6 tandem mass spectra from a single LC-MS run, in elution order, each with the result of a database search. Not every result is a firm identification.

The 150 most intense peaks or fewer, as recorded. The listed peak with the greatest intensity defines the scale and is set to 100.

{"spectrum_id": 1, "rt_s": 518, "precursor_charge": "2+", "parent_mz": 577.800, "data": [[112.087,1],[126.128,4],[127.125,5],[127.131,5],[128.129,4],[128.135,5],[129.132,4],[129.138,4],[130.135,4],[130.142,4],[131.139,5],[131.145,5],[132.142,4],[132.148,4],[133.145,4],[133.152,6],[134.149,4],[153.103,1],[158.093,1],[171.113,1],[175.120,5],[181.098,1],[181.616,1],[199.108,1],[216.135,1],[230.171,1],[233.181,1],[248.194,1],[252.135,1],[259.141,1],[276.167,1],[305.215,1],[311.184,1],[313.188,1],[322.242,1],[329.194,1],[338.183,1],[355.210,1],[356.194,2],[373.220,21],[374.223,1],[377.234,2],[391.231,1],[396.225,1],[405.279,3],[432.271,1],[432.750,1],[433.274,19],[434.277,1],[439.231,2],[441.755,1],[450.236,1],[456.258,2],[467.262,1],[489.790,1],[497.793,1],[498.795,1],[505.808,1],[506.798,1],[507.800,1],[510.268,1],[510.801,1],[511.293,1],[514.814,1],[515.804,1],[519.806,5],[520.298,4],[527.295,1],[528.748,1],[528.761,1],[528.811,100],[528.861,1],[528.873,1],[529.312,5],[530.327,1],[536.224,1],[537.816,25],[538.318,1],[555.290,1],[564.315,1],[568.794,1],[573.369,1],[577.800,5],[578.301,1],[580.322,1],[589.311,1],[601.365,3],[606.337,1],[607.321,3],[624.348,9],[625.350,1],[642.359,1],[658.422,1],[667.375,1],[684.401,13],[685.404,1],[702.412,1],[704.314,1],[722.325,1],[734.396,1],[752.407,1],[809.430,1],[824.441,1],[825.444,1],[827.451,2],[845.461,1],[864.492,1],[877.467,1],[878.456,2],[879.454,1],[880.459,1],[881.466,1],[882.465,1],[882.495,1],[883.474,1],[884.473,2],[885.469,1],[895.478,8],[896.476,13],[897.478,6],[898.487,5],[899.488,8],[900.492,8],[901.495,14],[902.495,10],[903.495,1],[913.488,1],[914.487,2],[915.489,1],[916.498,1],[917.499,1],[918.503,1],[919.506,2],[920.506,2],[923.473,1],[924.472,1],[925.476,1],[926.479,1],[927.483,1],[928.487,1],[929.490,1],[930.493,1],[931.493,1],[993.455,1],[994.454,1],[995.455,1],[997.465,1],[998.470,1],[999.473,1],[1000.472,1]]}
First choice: [+304.2071]-QPAT[+79.9663]PTR
How sure: 0.98
Competing matches: none close
Backbone bonds with an ion: 6 of 6
Order not fixed by the main ion series: none
Annotated peaks: parent-H3PO4++ (528.81) | y3 (373.22) | b1 (433.27) | b4-H3PO4 (684.40) | y6-H3PO4 (624.35) | reporter ion (133.15) | y1 (175.12) | parent++ (577.80) | reporter ion (131.15) | parent-H3PO4++ isotope (529.31) | reporter ion (131.14) | reporter ion (127.13) | reporter ion (128.14) | reporter ion (127.13) | reporter ion (132.15) | reporter ion (130.14) | reporter ion (128.13) | reporter ion (129.13) | reporter ion (133.15) | reporter ion (126.13) | reporter ion (134.15) | reporter ion (129.14) | reporter ion (130.14) | reporter ion (132.14) | a1 (405.28) | b3 (601.37) | y3-NH3 (356.19) | y4-H3PO4 (456.26) | y3-H2O (355.21) | whole tag (305.22) | a3 (573.37) | y6 (722.33) | parent-H2O++ (568.79) | y4-H2O (536.22) | b2 (530.33) | y3 isotope (374.22) | y2-NH3 (259.14) | y1-NH3 (158.09) | int PT (199.11) | int PT-H2O (181.10) | y2 (276.17) | y5-H3PO4 (527.30) | parent++ isotope (578.30) | imm R-NH3 (112.09) | b6-H3PO4 (882.50) | y6-H3PO4 isotope (625.35) | b4-H3PO4 isotope (685.40) | b1 isotope (434.28) | int PT-CO (171.11) | y6-H2O (704.31)

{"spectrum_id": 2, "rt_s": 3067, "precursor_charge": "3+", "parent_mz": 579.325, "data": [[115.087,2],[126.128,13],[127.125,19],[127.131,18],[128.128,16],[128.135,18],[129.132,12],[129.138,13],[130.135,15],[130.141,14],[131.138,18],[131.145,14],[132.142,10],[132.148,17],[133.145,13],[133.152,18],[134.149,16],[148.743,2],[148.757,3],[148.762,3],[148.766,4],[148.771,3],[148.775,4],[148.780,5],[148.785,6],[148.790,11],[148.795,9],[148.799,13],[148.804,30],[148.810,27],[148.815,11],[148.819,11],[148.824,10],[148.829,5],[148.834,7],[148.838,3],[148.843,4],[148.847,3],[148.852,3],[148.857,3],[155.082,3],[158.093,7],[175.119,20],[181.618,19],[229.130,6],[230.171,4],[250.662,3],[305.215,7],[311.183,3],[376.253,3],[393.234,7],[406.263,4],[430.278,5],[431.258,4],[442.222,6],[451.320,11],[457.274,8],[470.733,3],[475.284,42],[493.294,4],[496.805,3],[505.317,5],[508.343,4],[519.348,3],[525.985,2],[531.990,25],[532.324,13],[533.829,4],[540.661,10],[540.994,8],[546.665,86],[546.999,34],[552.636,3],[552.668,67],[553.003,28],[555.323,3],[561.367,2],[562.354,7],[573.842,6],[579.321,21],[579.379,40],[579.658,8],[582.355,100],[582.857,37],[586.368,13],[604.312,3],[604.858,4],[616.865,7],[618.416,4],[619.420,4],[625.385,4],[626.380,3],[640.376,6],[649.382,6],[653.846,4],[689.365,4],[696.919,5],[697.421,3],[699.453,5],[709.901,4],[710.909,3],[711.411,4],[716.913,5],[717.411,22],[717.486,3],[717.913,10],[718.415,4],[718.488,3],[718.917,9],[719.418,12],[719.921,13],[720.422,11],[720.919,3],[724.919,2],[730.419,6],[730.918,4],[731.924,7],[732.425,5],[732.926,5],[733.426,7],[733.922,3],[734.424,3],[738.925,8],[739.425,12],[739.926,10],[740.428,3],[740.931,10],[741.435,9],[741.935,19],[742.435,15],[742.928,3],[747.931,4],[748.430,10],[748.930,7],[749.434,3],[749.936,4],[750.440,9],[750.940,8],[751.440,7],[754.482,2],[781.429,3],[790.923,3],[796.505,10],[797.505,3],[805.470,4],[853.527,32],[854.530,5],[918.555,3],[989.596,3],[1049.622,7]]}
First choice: [+304.2071]-TS[+79.9663]PGRGPLGVALAR
How sure: 0.99
Competing matches: none close
Backbone bonds with an ion: 12 of 13
Order not fixed by the main ion series: L12-A13
Annotated peaks: y12++ (582.36) | parent-H3PO4+++ (546.67) | b2-H3PO4 (475.28) | y12++ isotope (582.86) | parent-H3PO4+++ isotope (547.00) | y9 (853.53) | parent+++ (579.32) | y1 (175.12) | reporter ion (127.13) | reporter ion (131.14) | reporter ion (127.13) | reporter ion (128.14) | reporter ion (133.15) | reporter ion (132.15) | reporter ion (134.15) | reporter ion (128.13) | reporter ion (130.14) | reporter ion (130.14) | reporter ion (131.15) | reporter ion (133.15) | reporter ion (126.13) | reporter ion (129.14) | y6 (586.37) | reporter ion (129.13) | y8 (796.51) | reporter ion (132.14) | parent+++ isotope (579.66) | b5-H3PO4++ (393.23) | y1-NH3 (158.09) | y13-H3PO4++ (616.87) | y11-NH3 (1049.62) | whole tag (305.22) | b5++ (442.22) | y12-NH3++ (573.84) | b11-H3PO4++ (640.38) | y2-NH3 (229.13) | y9 isotope (854.53) | y4 (430.28) | y7 (699.45) | b12-H3PO4++ (696.92) | y10++ (505.32) | b1 (406.26) | b10-H3PO4++ (604.86) | b10++ (653.85) | b11++ (689.37) | y11++ (533.83) | int PG (155.08) | y8 isotope (797.51) | b6++ (470.73) | int PGR (311.18) | b13++ (781.43) | b9-H3PO4++ (555.32) | y10-NH3++ (496.81) | b12-H3PO4++ isotope (697.42) | b9++ (604.31)

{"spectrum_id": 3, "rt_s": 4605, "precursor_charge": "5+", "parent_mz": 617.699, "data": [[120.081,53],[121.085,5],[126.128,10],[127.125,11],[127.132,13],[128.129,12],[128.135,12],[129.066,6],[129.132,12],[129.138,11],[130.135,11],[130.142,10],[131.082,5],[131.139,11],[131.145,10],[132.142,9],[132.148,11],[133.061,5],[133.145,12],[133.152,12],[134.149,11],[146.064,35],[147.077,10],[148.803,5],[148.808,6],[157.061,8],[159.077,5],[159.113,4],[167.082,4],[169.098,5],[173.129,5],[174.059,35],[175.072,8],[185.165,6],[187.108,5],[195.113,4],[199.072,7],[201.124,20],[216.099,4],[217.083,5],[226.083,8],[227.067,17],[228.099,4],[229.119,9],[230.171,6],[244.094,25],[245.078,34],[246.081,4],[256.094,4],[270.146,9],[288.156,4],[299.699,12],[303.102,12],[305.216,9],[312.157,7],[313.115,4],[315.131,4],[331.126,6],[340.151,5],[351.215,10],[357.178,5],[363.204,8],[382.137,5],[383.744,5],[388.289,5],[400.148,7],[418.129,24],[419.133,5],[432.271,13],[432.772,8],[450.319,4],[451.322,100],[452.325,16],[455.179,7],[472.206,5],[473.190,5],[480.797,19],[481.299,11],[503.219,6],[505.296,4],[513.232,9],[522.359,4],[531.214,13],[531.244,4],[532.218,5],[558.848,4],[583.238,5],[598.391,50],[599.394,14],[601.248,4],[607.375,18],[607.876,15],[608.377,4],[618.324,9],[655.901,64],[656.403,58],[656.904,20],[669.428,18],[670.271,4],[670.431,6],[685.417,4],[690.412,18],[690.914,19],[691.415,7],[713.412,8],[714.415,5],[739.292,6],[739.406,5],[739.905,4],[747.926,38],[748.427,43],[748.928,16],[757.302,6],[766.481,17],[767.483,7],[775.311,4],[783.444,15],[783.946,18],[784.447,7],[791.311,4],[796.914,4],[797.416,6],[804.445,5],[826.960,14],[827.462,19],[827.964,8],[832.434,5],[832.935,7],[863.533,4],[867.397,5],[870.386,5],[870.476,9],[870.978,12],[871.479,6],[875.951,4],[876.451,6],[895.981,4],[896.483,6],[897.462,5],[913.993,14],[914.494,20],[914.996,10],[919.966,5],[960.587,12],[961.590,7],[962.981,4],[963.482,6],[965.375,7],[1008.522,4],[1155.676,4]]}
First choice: [+42.0106]-MEDIDQSSLVSSSADS[+79.9663]PPRPPPAFK[+304.2071]
How sure: 0.99
Competing matches: none close
Backbone bonds with an ion: 18 of 24
Order not fixed by the main ion series: D5-V10
Annotated peaks: y1 (451.32) | y9++ (655.90) | y9++ isotope (656.40) | imm F (120.08) | y2 (598.39) | y11-H3PO4++ isotope (748.43) | y11-H3PO4++ (747.93) | a1 (146.06) | b1 (174.06) | int ED (245.08) | int DQ (244.09) | b3 (418.13) | y15-H3PO4++ isotope (914.49) | int SL (201.12) | y9++ 2nd isotope (656.90) | y10-H3PO4++ isotope (690.91) | y6++ (480.80) | y13-H3PO4++ isotope (827.46) | y12-H3PO4++ isotope (783.95) | y10-H3PO4++ (690.41) | y3 (669.43) | y8++ (607.38) | y4 (766.48) | int ED-H2O (227.07) | y11-H3PO4++ 2nd isotope (748.93) | y1 isotope (452.33) | y12-H3PO4++ (783.44) | y8++ isotope (607.88) | y13-H3PO4++ (826.96) | y15-H3PO4++ (913.99) | y2 isotope (599.39) | y5++ (432.27) | b4 (531.21) | reporter ion (127.13) | reporter ion (128.14) | reporter ion (129.13) | y6 (960.59) | reporter ion (133.15) | reporter ion (128.13) | b2 (303.10) | y2++ (299.70) | y14-H3PO4++ isotope (870.98) | reporter ion (133.15) | y6++ isotope (481.30) | reporter ion (132.15) | reporter ion (127.13) | reporter ion (134.15) | reporter ion (129.14) | reporter ion (130.14) | reporter ion (131.14) | reporter ion (131.15) | y15-H3PO4++ 2nd isotope (915.00) | reporter ion (126.13) | int SS-CO (147.08) | int PPR (351.22) | reporter ion (130.14) | whole tag (305.22) | int DI (229.12) | y14-H3PO4++ (870.48) | reporter ion (132.14) | int SSL-H2O (270.15) | int SS (175.07) | int SS-H2O (157.06) | y13-H3PO4++ 2nd isotope (827.96) | y5++ isotope (432.77) | int PPPA (363.20) | y10-H3PO4++ 2nd isotope (691.42) | y4 isotope (767.48) | y12-H3PO4++ 2nd isotope (784.45) | y12++ isotope (832.94) | y6 isotope (961.59) | y13++ isotope (876.45) | int DQS (331.13) | y14-H3PO4++ 2nd isotope (871.48) | y11++ isotope (797.42) | y15++ isotope (963.48) | y3 isotope (670.43) | a4 (503.22) | b3 isotope (419.13) | b4 isotope (532.22) | int EDID (473.19) | int IDQ (357.18) | y12++ (832.43) | int VS (187.11) | int ED-CO (217.08) | int SA (159.08) | int SA-CO (131.08) | int SL-CO (173.13) | int PA (169.10) | int DIDQ (472.21) | y10++ (739.41) | y4++ (383.74) | imm F isotope (121.09) | y13++ (875.95) | int DQS-H2O (313.12) | y5 (863.53) | y8++ 2nd isotope (608.38) | y15++ (962.98) | int SSL (288.16) | int QS (216.10) | int VS-CO (159.11) | y11++ (796.91) | y7++ (558.85) | y10++ isotope (739.91) | int PP (195.11) | int ED isotope (246.08)

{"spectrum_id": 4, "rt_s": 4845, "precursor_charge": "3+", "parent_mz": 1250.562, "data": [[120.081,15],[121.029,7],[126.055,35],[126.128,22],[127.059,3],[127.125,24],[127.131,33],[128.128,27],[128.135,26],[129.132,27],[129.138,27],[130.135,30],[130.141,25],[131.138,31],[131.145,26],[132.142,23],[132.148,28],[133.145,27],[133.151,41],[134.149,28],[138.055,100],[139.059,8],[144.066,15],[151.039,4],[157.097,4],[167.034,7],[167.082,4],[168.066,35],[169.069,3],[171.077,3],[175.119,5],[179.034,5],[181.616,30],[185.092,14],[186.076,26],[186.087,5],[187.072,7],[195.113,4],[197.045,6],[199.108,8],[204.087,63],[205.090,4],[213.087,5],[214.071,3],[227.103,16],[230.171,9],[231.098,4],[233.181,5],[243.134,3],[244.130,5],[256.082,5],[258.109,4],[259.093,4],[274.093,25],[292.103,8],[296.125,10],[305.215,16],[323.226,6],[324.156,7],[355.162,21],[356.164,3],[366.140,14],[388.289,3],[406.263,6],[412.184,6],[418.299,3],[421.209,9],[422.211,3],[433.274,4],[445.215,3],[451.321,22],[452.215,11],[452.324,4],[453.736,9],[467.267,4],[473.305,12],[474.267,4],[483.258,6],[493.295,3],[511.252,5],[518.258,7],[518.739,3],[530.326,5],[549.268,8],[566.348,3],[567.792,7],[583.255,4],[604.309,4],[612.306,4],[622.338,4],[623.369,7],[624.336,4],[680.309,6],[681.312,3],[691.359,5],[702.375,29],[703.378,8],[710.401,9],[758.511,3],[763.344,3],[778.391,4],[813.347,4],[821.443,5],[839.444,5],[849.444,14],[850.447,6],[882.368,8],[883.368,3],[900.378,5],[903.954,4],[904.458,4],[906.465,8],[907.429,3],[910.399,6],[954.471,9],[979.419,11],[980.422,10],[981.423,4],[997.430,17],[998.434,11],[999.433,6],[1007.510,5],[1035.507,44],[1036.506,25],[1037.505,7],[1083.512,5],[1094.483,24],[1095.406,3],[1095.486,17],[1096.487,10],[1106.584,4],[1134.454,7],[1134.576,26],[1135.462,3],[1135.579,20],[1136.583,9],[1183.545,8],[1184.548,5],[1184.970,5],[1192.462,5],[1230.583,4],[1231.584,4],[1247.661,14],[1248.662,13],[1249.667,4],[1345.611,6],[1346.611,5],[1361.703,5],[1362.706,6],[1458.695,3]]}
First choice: [+304.2071]-TSES[+79.9663]SEEFLEEEPEQGVIDFEDESGDK[+304.2071]
How sure: 0.55
Competing matches: [+304.2071]-TSESS[+79.9663]EEFLEEEPEQGVIDFEDESGDK[+304.2071] (0.35)
Annotated peaks (top candidate): reporter ion (133.15) | reporter ion (127.13) | reporter ion (131.14) | reporter ion (130.14) | reporter ion (134.15) | reporter ion (132.15) | reporter ion (129.14) | reporter ion (129.13) | reporter ion (133.15) | reporter ion (128.13) | reporter ion (128.14) | reporter ion (131.15) | reporter ion (130.14) | reporter ion (127.13) | reporter ion (132.14) | y1 (451.32) | reporter ion (126.13) | whole tag (305.22) | imm F (120.08) | y6 (954.47) | y4 (710.40) | b8-H3PO4 (1183.55) | y3 (623.37) | b7 (1134.45) | b1 (406.26) | y9 (1345.61) | y5 (839.44) | b4-H3PO4 (691.36) | b8-H3PO4 isotope (1184.55) | y9 isotope (1346.61) | y7 (1083.51) | y1 isotope (452.32) | b3 (622.34) | b5-H3PO4 (778.39) | y8 (1230.58) | y8 isotope (1231.58) | b2 (493.30) | b6-H3PO4 (907.43) | y2 (566.35) | b7 isotope (1135.46) | y10 (1458.70)

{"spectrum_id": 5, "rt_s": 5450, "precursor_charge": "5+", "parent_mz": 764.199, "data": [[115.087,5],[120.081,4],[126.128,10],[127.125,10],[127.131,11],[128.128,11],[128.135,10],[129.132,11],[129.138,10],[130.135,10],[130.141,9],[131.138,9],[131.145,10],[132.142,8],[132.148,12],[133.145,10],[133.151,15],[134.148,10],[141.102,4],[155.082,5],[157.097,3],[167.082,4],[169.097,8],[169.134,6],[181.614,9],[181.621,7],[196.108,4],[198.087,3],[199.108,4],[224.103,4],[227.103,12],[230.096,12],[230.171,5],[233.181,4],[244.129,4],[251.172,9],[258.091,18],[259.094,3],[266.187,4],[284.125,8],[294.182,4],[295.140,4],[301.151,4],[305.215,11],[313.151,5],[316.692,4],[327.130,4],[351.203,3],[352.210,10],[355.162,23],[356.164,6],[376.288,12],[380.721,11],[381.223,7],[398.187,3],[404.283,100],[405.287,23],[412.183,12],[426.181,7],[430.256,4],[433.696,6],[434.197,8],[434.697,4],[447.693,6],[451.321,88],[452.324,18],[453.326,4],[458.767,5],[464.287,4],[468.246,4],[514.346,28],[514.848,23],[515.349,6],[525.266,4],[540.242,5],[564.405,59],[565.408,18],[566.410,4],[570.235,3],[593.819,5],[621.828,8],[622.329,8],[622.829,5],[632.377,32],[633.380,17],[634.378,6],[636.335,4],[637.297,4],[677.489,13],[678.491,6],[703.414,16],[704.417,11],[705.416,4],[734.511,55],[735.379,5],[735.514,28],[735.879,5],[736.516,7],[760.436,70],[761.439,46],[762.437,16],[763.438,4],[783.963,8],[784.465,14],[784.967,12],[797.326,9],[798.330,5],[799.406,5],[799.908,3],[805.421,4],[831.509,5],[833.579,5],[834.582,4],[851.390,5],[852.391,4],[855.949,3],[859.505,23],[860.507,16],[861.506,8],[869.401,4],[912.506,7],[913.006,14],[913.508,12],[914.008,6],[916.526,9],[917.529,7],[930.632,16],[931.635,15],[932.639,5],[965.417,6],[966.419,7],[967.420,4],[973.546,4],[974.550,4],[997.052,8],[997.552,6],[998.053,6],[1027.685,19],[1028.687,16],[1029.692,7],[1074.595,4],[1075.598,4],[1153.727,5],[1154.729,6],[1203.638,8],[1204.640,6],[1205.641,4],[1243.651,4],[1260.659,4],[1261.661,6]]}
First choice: [+304.2071]-VPMAGVGGTEGPEQLPAPC[+57.0215]PSQTGS[+79.9663]PPVGLIK[+304.2071]
How sure: 0.90
Competing matches: [+304.2071]-VPMAGVGGTEGPEQLPAPC[+57.0215]PS[+79.9663]QTGSPPVGLIK[+304.2071] (0.05)
Backbone bonds with an ion: 17 of 31
Order not fixed by the main ion series: P2-M3, P12-S25
Annotated peaks (top candidate): b1 (404.28) | y1 (451.32) | b5 (760.44) | y2 (564.41) | y4 (734.51) | b5 isotope (761.44) | b3 (632.38) | y4 isotope (735.51) | y7++ (514.35) | b6 (859.51) | int PEQ (355.16) | y7++ isotope (514.85) | b1 isotope (405.29) | y7 (1027.69) | y1 isotope (452.32) | int PC[+57.0215] (258.09) | y2 isotope (565.41) | b3 isotope (633.38) | y6 (930.63) | b5 2nd isotope (762.44) | b6 isotope (860.51) | y7 isotope (1028.69) | b4 (703.41) | reporter ion (133.15) | y6 isotope (931.64) | y13-H3PO4++ isotope (784.47) | y15-H3PO4++ isotope (913.01) | y3 (677.49) | y13-H3PO4++ 2nd isotope (784.97) | int PC[+57.0215]-CO (230.10) | int GPEQ (412.18) | a1 (376.29) | reporter ion (132.15) | int PE (227.10) | y15-H3PO4++ 2nd isotope (913.51) | b4 isotope (704.42) | reporter ion (129.13) | reporter ion (128.13) | whole tag (305.22) | reporter ion (127.13) | reporter ion (126.13) | reporter ion (134.15) | reporter ion (133.15) | reporter ion (131.15) | reporter ion (128.14) | reporter ion (129.14) | reporter ion (127.13) | reporter ion (130.14) | reporter ion (131.14) | reporter ion (130.14) | b7 (916.53) | int EGP (284.13) | b10 (1203.64) | reporter ion (132.14) | y13-H3PO4++ (783.96) | int PA (169.10) | b6 2nd isotope (861.51) | y4 2nd isotope (736.52) | y15-H3PO4++ (912.51) | b7 isotope (917.53) | int PAPC[+57.0215] (426.18) | y7 2nd isotope (1029.69) | y7++ 2nd isotope (515.35) | int PEQ isotope (356.16) | y15-H3PO4++ 3rd isotope (914.01) | b10 isotope (1204.64) | y9-H3PO4 isotope (1154.73) | y3 isotope (678.49) | b11 isotope (1261.66) | b3 2nd isotope (634.38) | int GP (155.08) | int PSQ (313.15) | y5 (833.58) | y6 2nd isotope (932.64) | a6 (831.51) | y9-H3PO4 (1153.73) | int PA-CO (141.10) | y1 2nd isotope (453.33) | b11 (1260.66) | int PPVGL (464.29) | b5 3rd isotope (763.44) | b8 (973.55) | y2 2nd isotope (566.41) | int PE-CO (199.11) | b10 2nd isotope (1205.64) | int PPV (294.18) | b4 2nd isotope (705.42) | b9 (1074.60) | b8 isotope (974.55) | b9 isotope (1075.60) | int PEQL (468.25) | int PSQ-H2O (295.14) | y5 isotope (834.58) | int PEQLPA (636.34) | int PPVG (351.20) | int PC[+57.0215] isotope (259.09) | int GV (157.10) | int PC[+57.0215]PSQ (570.24)

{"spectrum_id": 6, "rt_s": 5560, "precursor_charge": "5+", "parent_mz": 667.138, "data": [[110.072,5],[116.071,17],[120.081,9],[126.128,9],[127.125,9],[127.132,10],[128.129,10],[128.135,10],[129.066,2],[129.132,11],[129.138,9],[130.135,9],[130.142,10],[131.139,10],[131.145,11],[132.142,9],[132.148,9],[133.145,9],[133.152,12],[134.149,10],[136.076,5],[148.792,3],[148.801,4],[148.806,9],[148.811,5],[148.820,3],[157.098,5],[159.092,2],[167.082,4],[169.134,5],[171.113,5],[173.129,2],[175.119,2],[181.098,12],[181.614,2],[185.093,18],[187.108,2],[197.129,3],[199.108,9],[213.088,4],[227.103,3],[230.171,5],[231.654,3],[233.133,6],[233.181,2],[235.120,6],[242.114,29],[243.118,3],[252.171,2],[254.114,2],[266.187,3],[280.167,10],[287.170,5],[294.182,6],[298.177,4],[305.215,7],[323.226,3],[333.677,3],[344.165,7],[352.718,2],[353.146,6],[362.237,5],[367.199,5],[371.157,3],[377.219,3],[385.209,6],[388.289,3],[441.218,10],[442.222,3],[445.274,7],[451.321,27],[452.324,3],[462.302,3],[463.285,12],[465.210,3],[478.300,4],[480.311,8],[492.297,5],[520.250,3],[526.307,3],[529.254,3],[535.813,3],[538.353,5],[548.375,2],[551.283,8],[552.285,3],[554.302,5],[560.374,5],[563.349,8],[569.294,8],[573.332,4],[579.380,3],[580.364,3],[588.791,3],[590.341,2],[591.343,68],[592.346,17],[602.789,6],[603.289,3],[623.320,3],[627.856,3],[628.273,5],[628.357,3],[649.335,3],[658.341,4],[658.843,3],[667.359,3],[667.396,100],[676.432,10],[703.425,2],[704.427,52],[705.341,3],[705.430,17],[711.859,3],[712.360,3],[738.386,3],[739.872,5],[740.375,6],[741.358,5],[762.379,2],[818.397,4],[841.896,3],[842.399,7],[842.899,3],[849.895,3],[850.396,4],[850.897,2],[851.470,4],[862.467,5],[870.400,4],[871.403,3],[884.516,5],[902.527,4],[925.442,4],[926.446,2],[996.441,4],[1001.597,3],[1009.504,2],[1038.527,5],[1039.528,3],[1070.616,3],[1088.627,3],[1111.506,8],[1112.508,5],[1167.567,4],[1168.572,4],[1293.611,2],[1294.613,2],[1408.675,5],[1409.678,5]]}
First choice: [+304.2071]-GTQLPTVSPSPPVM[+15.9949]IPTVPHTEYIEGS[+79.9663]P
How sure: 0.50
Competing matches: [+304.2071]-GTQLPTVS[+79.9663]PSPPVM[+15.9949]IPTVPHTEYIEGSP (0.25); [+304.2071]-GTQLPTVSPS[+79.9663]PPVM[+15.9949]IPTVPHTEYIEGSP (0.10)
Annotated peaks (top candidate): b3 (591.34) | b4 (704.43) | y3-H3PO4 (242.11) | y2-H3PO4 (185.09) | b3 isotope (592.35) | y1 (116.07) | b4 isotope (705.43) | reporter ion (133.15) | b2 (463.29) | reporter ion (131.15) | reporter ion (129.13) | reporter ion (130.14) | reporter ion (131.14) | reporter ion (127.13) | reporter ion (128.14) | reporter ion (128.13) | a4 (676.43) | int PTV-H2O (280.17) | int PPVM[+15.9949] (441.22) | reporter ion (134.15) | reporter ion (132.15) | reporter ion (133.15) | reporter ion (130.14) | reporter ion (132.14) | reporter ion (129.14) | reporter ion (127.13) | reporter ion (126.13) | y10-H3PO4 (1111.51) | int PTVSPS (569.29) | a3 (563.35) | whole tag (305.22) | int PVM[+15.9949] (344.17) | b2-H2O (445.27) | int PTVS (385.21) | int PPV (294.18) | b1 (362.24) | y10-H3PO4 isotope (1112.51) | imm Y (136.08) | int PHTEYI (741.36) | int PHTEY (628.27) | y13-H3PO4 (1408.68) | y13-H3PO4 isotope (1409.68) | imm H (110.07) | int PPVM[+15.9949]I (554.30) | b6-H2O (884.52) | int PTV (298.18) | b3-H2O (573.33) | b6 (902.53) | b7 (1001.60) | y3-H3PO4 isotope (243.12) | int PHTE (465.21) | y4-H3PO4 (371.16) | b8 (1088.63) | int PPVM[+15.9949] isotope (442.22) | b8-H2O (1070.62)

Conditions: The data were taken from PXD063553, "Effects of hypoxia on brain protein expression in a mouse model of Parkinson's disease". Taxonomy: Mus musculus. The study tests whether chronic continuous hypoxia (11% oxygen) prevents neurodegeneration in a mouse Parkinson's disease model made by intrastriatal injection of alpha-synuclein preformed fibrils, with alpha-synuclein monomer as the control. Substantia nigra proteomes and phosphoproteomes from four groups (monomer or fibril injection, each under normoxia or hypoxia) were quantified by TMTpro multiplexing. Substantia nigra lysed in urea/SDS EPPS buffer, reduced, alkylated, SP3 cleanup, Lys-C/trypsin digestion, TMTpro labelling and pooling; Fe-NTA phosphopeptide enrichment, flow-through for total proteome with basic reversed-phase fractionation; Orbitrap Fusion Lumos/Eclipse LC-MS/MS. The proteins had been digested by trypsin. Fragment ions were generated by HCD.